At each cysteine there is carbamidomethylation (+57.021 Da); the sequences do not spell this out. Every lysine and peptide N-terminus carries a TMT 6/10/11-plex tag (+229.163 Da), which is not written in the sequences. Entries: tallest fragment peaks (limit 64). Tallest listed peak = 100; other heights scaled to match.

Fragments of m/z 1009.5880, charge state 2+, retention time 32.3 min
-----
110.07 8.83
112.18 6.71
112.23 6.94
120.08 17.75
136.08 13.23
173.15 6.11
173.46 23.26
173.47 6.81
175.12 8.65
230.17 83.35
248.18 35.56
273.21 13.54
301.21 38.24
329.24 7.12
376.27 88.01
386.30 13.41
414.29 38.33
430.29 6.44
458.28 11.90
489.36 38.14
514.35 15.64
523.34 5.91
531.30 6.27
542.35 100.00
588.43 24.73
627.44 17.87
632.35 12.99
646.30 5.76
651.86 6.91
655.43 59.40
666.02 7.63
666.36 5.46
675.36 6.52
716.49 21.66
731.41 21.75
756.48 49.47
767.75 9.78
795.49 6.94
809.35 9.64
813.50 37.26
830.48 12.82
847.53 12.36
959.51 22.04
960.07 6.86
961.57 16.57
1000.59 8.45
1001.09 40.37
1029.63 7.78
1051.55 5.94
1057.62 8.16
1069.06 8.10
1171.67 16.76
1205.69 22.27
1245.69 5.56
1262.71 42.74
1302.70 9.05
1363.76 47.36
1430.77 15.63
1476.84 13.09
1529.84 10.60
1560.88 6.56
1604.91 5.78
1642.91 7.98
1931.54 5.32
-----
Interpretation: ALQITGPFNMQVIK (prob. 0.90)
Modifications: only the fixed ones | Chemical formula: C87[13C]8H158N20[15N]2O23S | Monoisotopic mass: 2017.1800 Da | Backbone bonds with an ion: 12 of 13 | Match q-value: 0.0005 | From protein: Carbamoyl phosphate synthase arginine-specific large chain, mitochondrial (CTHT_0009410, G0S0B3) | Taxon: Chaetomium thermophilum | Observed mass: 2017.161 Da
Peak assignments: {"120.08": "immonium F", "230.17": "tag ion", "273.21": "a1", "301.21": "b1", "376.27": "y1", "386.30": "a2", "414.29": "b2", "489.36": "y2", "514.35": "a3", "542.35": "b3", "588.43": "y3", "627.44": "a4", "655.43": "b4", "716.49": "y4", "756.48": "b5", "795.49": "b6-18", "813.50": "b6", "847.53": "y5", "961.57": "y6", "1000.59": "p-18(2+)", "1001.09": "p-17(2+)", "1029.63": "a8", "1057.62": "b8", "1171.67": "b9", "1205.69": "y8", "1245.69": "y9-17", "1262.71": "y9", "1302.70": "b10", "1363.76": "y10", "1430.77": "b11", "1476.84": "y11", "1529.84": "b12", "1604.91": "y12", "1642.91": "b13"}

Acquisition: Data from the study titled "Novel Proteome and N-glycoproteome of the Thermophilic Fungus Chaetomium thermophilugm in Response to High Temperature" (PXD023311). The sample analysed here came from Thermochaetoides thermophila. Protease for the digest: trypsin. Fragmentation: HCD; instrument: Q Exactive Plus.